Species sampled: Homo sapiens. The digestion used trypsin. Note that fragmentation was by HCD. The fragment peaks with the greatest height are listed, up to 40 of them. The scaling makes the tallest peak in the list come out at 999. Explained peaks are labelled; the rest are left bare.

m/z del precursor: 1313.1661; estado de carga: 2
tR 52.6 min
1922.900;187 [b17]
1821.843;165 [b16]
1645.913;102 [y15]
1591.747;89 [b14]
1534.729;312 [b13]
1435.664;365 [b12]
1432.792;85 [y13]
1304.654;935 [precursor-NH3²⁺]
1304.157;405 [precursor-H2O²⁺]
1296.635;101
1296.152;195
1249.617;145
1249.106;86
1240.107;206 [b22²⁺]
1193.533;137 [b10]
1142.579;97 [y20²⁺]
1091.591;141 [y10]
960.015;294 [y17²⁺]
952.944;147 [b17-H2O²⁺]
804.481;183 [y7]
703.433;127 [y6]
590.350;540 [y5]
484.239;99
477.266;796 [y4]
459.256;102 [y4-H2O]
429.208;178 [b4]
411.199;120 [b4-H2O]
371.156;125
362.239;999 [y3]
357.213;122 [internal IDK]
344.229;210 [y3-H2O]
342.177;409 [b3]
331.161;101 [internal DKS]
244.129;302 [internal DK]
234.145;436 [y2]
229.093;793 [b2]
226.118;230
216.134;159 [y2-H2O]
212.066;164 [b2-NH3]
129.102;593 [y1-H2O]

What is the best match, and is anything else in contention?
- NNLSYDC(+57.02)IGRLEVGTETIIDKSK (prob. 99%)